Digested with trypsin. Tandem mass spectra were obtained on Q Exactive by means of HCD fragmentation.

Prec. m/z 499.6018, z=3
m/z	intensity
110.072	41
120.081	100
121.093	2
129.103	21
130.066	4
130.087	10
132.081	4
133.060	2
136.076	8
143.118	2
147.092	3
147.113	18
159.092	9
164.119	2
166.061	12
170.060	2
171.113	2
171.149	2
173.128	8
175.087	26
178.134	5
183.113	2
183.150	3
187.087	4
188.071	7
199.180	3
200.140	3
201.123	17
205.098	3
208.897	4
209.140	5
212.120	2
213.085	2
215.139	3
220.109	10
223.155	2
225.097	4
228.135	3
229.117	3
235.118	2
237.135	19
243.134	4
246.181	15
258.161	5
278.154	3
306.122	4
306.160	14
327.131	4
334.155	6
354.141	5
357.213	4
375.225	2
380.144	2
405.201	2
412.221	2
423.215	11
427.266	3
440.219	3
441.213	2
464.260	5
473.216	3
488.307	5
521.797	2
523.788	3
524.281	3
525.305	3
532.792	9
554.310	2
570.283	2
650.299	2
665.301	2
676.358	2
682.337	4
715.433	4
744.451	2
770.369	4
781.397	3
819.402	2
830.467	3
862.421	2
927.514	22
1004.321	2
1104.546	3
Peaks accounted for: 147.113 = y1 +K, 246.181 = y2 +V, 375.225 = y3 +E, 488.307 = y4 +L, 715.433 = y6 +NL, 830.467 = y7 +D, 927.514 = y8 +P, 464.260 = y8^2, 532.792 = y9^2 +H, 334.155 = b2 +FW, 570.283 = b4 +VH, 129.103 = y1-H2O, 130.087 = y1-NH3, 357.213 = y3-H2O, 523.788 = y9-H2O^2, 524.281 = y9-NH3^2, 306.160 = a2, 200.140 = NL-CO internal, 201.123 = EV-CO internal, 209.140 = VH-CO internal, 213.085 = PD internal, 215.139 = LE-CO internal, 228.135 = NL internal, 229.117 = EV internal, 235.118 = HP internal, 237.135 = VH internal, 243.134 = LE internal, 327.131 = PDN internal, 423.215 = WVH internal, 682.337 = PDNLLE internal, 110.072 = immonium H, 120.081 = immonium F, 159.092 = immonium W
Peptide call: FWVHPDNLLEVK, 99%
Mods: none
Theoretical neutral mass: 1495.7823 Da
Explained intensity: 66%
Backbone bonds with an ion: 9 of 11
From protein: SPX domain-containing protein (BJF96_g898, A0A2J8DVX2)
Location: 226-237
Species: Verticillium dahliae
Order not fixed by the main ion series: F1-W2, N7-L8